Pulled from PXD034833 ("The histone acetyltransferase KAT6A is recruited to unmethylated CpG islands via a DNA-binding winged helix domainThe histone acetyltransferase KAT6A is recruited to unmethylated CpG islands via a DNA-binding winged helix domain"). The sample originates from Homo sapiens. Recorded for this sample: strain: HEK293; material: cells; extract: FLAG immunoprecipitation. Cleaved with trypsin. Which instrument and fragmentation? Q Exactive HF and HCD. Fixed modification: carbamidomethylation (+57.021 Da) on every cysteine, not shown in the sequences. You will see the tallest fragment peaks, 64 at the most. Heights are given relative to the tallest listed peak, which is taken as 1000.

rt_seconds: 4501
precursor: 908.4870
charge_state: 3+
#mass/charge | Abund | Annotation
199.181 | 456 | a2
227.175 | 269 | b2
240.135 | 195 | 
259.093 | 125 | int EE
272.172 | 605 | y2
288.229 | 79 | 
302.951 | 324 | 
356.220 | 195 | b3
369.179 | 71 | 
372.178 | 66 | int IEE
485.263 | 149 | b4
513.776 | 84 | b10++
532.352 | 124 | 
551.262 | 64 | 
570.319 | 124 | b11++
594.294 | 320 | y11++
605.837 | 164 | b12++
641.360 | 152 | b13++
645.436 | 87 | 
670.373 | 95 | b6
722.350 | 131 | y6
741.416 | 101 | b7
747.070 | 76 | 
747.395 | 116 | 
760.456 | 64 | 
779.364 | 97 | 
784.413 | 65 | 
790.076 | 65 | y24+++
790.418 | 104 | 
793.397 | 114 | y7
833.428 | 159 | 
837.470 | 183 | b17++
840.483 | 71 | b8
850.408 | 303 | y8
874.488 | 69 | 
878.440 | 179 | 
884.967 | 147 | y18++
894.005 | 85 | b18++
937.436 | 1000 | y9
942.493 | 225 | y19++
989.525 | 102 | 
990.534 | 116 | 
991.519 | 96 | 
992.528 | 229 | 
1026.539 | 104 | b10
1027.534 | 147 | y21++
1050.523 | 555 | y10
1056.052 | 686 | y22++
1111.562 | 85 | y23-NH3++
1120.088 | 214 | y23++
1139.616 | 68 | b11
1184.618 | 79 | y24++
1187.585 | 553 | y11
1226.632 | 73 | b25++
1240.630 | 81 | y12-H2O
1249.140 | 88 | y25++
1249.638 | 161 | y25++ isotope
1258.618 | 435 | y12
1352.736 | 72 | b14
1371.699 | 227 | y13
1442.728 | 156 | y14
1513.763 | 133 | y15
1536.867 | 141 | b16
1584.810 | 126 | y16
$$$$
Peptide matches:
1. LIEEKGAVDALAAALAHISGASSFEPR [very high, 99%]
Calculated monoisotopic mass: 2722.4290 Da
Matched intensity: 80%
Bonds covered: 21 of 26
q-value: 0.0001
Precursor neutral mass: 2722.439 Da
Order not fixed by the main ion series: S22-E25, P26-R27